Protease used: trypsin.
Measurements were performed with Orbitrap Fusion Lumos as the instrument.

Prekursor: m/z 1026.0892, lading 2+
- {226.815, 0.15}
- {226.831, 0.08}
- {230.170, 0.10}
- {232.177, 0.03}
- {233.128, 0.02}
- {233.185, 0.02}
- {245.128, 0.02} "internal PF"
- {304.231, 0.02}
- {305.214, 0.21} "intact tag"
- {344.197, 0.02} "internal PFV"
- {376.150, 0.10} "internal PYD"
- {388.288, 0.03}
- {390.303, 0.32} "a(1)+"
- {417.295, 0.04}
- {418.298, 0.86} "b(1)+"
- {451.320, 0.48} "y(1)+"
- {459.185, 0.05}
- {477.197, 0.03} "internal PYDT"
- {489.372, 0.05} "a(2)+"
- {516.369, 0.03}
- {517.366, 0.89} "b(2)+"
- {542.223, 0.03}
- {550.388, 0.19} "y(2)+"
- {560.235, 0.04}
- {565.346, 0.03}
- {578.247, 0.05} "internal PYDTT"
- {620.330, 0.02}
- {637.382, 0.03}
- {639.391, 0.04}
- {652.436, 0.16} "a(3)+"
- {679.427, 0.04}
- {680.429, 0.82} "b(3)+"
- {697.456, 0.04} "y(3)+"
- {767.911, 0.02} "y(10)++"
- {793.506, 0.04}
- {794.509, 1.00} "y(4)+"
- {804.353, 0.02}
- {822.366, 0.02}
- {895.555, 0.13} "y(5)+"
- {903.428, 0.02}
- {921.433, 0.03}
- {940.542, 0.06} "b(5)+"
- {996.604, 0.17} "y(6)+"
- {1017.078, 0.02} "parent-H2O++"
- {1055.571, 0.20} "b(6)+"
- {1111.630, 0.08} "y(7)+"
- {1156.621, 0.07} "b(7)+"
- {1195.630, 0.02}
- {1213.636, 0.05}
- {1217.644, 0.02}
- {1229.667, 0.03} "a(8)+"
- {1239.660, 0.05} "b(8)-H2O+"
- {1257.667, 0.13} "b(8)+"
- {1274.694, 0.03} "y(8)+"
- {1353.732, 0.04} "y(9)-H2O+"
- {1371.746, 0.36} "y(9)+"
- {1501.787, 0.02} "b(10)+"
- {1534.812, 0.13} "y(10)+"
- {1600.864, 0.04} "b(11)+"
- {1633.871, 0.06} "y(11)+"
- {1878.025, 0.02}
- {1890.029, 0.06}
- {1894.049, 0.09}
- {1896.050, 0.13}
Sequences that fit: {"[TMTpro]-IVYPYDTTPFVK[TMTpro]": "99%"}
Modifications: a TMTpro tag on the N-terminus and a TMTpro tag on K12
Monoisotopic mass: 2050.1636 Da
Mass error: +0.1 ppm
Order taken from the database: none